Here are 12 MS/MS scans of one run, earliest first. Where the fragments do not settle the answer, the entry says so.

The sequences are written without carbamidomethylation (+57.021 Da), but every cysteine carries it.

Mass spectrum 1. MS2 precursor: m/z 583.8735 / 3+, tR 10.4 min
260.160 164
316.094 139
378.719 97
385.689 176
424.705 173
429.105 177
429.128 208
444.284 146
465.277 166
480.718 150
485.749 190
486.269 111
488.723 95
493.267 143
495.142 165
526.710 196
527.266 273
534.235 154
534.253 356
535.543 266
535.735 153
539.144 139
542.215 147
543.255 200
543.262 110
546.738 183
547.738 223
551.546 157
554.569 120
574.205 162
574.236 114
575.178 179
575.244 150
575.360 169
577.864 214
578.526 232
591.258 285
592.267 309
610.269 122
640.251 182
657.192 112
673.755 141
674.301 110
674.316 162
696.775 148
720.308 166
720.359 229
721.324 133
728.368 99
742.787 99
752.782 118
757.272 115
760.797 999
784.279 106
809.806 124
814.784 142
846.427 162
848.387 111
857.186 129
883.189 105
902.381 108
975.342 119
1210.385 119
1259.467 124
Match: MDS(ph)DEDEKEGEEEK
Probability: 99%
What each peak is: [(316.09, "b3-H3PO4"), (424.71, "y7++"), (480.72, "y8-NH3++"), (534.24, "y4"), (546.74, "y9++"), (574.24, "y5-NH3"), (577.86, "prec-H2O+++"), (591.26, "y5"), (720.31, "y6"), (760.80, "y13-H3PO4++"), (848.39, "y7")]

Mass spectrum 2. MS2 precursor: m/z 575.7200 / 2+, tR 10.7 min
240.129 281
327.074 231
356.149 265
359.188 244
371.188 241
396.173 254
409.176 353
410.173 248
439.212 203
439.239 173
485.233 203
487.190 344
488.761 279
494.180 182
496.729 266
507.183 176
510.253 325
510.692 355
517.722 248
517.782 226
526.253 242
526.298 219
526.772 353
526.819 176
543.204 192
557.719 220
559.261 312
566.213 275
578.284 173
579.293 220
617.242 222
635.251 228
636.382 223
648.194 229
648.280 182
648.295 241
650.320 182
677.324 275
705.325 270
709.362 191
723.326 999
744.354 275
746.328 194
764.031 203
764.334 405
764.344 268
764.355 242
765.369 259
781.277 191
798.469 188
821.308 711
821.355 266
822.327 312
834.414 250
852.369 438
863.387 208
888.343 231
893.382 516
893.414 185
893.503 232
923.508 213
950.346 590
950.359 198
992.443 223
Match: EAEGS(ph)SAEYK
Probability: 70%
Also possible: EAEGSS(ph)AEYK - 20%
What each peak is (top candidate): [(439.21, "y3"), (510.25, "y4"), (543.20, "b6-H3PO4"), (723.33, "y7-H3PO4"), (821.31, "y7"), (852.37, "y8-H3PO4"), (950.35, "y8")]

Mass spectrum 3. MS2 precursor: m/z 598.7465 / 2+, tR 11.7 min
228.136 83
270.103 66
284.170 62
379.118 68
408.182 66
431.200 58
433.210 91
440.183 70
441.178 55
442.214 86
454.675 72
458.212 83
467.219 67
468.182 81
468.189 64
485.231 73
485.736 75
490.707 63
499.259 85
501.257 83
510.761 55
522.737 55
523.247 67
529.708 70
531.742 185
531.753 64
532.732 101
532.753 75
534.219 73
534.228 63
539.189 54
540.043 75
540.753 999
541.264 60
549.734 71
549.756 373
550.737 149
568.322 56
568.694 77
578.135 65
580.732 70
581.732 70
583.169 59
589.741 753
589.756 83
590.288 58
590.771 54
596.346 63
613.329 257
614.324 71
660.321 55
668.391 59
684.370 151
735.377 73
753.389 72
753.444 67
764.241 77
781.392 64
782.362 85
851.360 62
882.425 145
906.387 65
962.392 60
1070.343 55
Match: ESES(ph)ASELHK
Probability: 98%
What each peak is: [(284.17, "y2"), (485.23, "y9-H3PO4++"), (485.74, "y9-H3PO4++ M+1"), (490.71, "y8++"), (534.23, "y9++"), (549.76, "prec-H3PO4++"), (589.74, "prec-H2O++"), (613.33, "y5"), (684.37, "y6"), (753.39, "y7-H3PO4"), (851.36, "y7"), (882.43, "y8-H3PO4"), (962.39, "y8-H2O")]

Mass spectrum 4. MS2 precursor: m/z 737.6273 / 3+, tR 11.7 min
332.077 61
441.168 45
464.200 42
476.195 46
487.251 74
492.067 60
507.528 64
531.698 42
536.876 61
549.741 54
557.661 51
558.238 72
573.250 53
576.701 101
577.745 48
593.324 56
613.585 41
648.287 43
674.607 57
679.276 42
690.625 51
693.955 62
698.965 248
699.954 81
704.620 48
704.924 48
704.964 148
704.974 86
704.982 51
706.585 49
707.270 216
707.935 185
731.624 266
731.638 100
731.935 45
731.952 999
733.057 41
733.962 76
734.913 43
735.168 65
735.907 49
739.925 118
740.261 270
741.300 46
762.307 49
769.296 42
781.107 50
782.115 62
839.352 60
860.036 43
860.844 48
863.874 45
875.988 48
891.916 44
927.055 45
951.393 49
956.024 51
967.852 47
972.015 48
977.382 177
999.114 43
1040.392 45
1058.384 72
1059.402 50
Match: QEDTENHPKT(ph)PES(ph)APENK
Probability: 60%
What each peak is: [(476.20, "b8++"), (487.25, "y4"), (613.59, "y15+++"), (679.28, "b11++"), (704.96, "prec-H3PO4+++"), (707.27, "y6-H2O"), (731.62, "prec-H2O+++"), (731.95, "prec-NH3+++"), (860.84, "y14-NH3++"), (977.38, "y16++")]

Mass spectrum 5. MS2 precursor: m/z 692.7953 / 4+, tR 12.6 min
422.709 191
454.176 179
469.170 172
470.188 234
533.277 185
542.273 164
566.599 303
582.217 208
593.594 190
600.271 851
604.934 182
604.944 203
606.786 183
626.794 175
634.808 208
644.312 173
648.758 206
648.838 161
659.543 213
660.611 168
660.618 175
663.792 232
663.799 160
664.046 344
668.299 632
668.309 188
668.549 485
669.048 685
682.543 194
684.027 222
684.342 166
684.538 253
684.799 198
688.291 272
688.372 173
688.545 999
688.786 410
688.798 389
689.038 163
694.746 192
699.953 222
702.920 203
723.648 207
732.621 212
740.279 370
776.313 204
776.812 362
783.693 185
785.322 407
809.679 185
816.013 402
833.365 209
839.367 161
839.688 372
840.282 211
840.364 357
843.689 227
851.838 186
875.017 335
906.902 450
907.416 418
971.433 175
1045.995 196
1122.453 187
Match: DHAEEGTSEDGTKPDEKSS(ph)DQGLQK
Probability: 50%
Also possible: DHAEEGTSEDGTKPDEKS(ph)SDQGLQK - 35%
What each peak is (top candidate): [(422.71, "y8-H3PO4++"), (566.60, "y15+++"), (582.22, "b5"), (600.27, "y10++"), (604.93, "y16+++"), (668.30, "prec-H3PO4++++"), (668.55, "prec-H3PO4++++ M+1"), (688.29, "prec-H2O++++"), (688.37, "y6"), (688.55, "prec-NH3++++"), (688.80, "prec-NH3++++ M+1"), (732.62, "b20+++"), (740.28, "b7"), (776.31, "b15-H2O++"), (776.81, "b15-NH3++"), (785.32, "b15++"), (839.37, "y23+++"), (906.90, "y16++"), (971.43, "y17++")]

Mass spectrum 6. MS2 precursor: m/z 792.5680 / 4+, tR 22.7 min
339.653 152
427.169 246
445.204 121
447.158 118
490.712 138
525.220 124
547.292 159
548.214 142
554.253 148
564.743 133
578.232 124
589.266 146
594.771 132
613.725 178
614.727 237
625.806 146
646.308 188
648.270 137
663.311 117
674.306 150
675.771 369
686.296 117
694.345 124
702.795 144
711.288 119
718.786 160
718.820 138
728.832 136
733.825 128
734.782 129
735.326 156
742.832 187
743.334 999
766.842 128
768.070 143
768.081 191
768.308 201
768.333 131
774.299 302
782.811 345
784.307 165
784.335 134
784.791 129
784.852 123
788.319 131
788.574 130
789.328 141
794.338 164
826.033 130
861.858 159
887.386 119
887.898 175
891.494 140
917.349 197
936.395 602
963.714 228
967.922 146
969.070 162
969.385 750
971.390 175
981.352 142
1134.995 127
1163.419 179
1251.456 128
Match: DFYAAHPS(ph)ADAANGS(ph)NEDRGEVADEDKR
Probability: 35%
Also possible: DFY(ph)AAHPSADAANGS(ph)NEDRGEVADEDKR - 15%; DFY(ph)AAHPS(ph)ADAANGSNEDRGEVADEDKR - 10%
What each peak is (top candidate): [(547.29, "y4"), (564.74, "b11-H3PO4++"), (613.73, "b11++"), (734.78, "b14++"), (766.84, "y13++"), (768.07, "prec-H3PO4++++"), (784.34, "b7-H2O"), (788.32, "prec-NH3++++"), (788.57, "prec-NH3++++ M+1"), (917.35, "b25+++"), (969.07, "y26+++"), (971.39, "y17++")]

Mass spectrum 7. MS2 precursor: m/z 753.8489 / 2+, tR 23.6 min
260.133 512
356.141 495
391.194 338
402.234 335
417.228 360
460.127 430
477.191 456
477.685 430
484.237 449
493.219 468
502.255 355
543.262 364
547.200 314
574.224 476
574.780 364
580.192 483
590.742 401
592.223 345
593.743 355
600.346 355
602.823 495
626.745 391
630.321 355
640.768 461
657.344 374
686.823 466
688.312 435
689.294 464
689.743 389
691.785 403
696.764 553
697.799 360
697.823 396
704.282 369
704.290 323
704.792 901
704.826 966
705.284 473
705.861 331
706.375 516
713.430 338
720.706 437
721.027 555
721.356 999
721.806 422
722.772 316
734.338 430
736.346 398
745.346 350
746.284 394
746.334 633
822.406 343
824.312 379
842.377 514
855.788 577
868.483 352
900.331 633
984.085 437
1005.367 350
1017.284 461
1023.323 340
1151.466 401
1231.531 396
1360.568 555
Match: LLY(ph)TDRYPEEK
Probability: 80%
Also possible: LLYTDRY(ph)PEEK - 5%
What each peak is (top candidate): [(484.24, "y4-H2O"), (502.26, "y4"), (640.77, "y9++"), (688.31, "y10-H2O++"), (745.35, "prec-NH3++"), (842.38, "b6"), (1231.53, "b9"), (1360.57, "b10")]

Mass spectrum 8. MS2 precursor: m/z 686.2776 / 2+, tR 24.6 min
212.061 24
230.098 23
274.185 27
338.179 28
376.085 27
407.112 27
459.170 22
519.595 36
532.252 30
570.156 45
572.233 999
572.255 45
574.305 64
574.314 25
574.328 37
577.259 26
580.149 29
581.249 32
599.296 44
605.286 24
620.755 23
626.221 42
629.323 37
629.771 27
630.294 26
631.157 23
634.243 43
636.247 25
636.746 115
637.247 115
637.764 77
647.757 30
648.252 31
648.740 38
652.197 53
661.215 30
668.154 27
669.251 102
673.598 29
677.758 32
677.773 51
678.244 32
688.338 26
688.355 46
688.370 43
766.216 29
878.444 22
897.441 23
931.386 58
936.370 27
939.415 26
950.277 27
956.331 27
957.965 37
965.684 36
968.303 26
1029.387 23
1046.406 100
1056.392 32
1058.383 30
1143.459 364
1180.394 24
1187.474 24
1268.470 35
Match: NNPDY(ph)NWNVR
Probability: 99%
What each peak is: [(274.19, "y2"), (570.16, "int. NPDY(ph)"), (572.23, "y8++"), (574.31, "y4"), (620.76, "y9-NH3++"), (677.76, "prec-NH3++"), (688.36, "y5"), (931.39, "y6"), (1029.39, "y7-NH3"), (1046.41, "y7"), (1143.46, "y8"), (1180.39, "b9-NH3")]

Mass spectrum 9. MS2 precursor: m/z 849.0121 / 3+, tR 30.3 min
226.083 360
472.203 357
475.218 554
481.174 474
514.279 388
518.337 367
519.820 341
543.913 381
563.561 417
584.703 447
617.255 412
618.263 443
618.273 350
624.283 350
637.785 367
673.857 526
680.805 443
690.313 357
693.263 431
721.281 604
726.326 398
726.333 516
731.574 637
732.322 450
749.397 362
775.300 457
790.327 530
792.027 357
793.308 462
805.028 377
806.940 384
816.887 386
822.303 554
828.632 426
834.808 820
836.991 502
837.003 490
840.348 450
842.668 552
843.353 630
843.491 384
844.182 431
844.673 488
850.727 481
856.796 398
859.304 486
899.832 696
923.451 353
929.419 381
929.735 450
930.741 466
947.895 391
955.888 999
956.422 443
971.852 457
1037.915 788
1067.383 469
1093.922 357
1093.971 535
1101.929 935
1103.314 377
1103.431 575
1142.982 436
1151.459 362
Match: ENVEYIEREESDGEY(ph)DEFGR
Probability: 90%
What each peak is: [(226.08, "b2-H2O"), (472.20, "b4"), (617.26, "b5-H2O"), (637.79, "b10-NH3++"), (680.81, "b11-H2O++"), (834.81, "y13++"), (840.35, "b14++"), (955.89, "y15++"), (1101.93, "y17++"), (1151.46, "y18++")]

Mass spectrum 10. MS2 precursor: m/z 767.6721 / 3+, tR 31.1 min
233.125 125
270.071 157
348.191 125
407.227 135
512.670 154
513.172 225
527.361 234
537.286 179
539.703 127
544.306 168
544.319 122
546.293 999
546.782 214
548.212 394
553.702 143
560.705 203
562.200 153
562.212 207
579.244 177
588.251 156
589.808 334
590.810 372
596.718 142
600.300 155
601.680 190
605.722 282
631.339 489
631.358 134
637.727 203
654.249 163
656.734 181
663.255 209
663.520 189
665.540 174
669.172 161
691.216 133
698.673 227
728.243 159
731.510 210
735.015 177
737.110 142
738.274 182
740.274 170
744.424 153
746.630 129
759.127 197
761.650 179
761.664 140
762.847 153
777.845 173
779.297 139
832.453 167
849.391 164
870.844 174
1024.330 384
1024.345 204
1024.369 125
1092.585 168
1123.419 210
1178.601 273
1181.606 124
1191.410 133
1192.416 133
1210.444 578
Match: RSS(ph)PDDGNDVSPYSLSPVSNK
Probability: 70%
Also possible: RS(ph)SPDDGNDVSPYSLSPVSNK - 15%
What each peak is (top candidate): [(348.19, "y3"), (407.23, "y8-H2O++"), (512.67, "b9++"), (537.29, "y10-H2O++"), (544.31, "y5"), (546.29, "y10++"), (553.70, "b10-NH3++"), (562.21, "b10++"), (589.81, "y11++"), (596.72, "b11-H2O++"), (605.72, "b11++"), (631.34, "y6"), (654.25, "b12++"), (735.02, "prec-H3PO4+++"), (744.42, "y7"), (761.66, "prec-H2O+++"), (779.30, "b14++"), (870.84, "b16-NH3++"), (1024.33, "b9"), (1123.42, "b10"), (1178.60, "y11"), (1192.42, "b11-H2O"), (1210.44, "b11")]

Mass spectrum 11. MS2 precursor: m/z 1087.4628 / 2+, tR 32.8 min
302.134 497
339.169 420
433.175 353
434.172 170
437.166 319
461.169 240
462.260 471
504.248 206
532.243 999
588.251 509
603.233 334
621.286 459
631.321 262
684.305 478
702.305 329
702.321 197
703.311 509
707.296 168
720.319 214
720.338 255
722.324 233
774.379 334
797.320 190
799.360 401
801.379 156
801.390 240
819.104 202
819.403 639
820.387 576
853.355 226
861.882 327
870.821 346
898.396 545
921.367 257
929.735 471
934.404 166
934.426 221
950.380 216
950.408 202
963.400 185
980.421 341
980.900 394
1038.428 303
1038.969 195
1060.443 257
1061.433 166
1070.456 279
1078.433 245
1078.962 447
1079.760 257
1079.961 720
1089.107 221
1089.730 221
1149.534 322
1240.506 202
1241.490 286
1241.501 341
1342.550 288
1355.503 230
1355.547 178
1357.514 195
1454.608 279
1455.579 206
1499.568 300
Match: VDSMVSTVDY(ph)EDYQSVTR
Probability: 75%
Also possible: VDSMVSTVDYEDY(ph)QSVTR - 10%
What each peak is (top candidate): [(302.13, "b3"), (433.18, "b4"), (462.26, "y4"), (504.25, "a5"), (532.24, "b5"), (702.31, "b7-H2O"), (720.32, "b7"), (801.38, "b8-H2O"), (819.40, "b8"), (934.43, "b9"), (980.42, "y16++"), (1078.43, "prec-H2O++"), (1240.51, "y9"), (1355.50, "y10"), (1454.61, "y11")]

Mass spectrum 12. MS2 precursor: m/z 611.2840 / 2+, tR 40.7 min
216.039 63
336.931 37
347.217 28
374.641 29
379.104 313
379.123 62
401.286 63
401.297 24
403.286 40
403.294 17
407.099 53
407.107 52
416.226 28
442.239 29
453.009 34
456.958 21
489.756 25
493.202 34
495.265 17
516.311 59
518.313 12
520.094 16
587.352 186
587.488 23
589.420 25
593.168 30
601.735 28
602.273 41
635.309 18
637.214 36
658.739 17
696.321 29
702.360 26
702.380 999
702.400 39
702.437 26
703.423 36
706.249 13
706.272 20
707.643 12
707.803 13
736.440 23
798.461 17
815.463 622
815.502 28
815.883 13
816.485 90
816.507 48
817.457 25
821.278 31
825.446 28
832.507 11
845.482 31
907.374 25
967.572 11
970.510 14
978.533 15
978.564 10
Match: Y(ph)YIDADLLR
Probability: 70%
Also possible: YY(ph)IDADLLR - 30%
What each peak is (top candidate): [(216.04, "a1"), (379.10, "a2"), (401.29, "y3"), (407.10, "b2"), (516.31, "y4"), (587.35, "y5"), (602.27, "prec-H2O++"), (702.38, "y6"), (706.25, "b5"), (815.46, "y7"), (821.28, "b6"), (978.53, "y8")]

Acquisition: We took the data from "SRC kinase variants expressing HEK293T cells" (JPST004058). Material from Homo sapiens was analysed. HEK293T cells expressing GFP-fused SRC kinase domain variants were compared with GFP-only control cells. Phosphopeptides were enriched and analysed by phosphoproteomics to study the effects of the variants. Sample conditions: strain: HEK293T; material: cell lysate; extract: TiO2 phosphopeptide enrichment. Proteins were subjected to digestion with trypsin.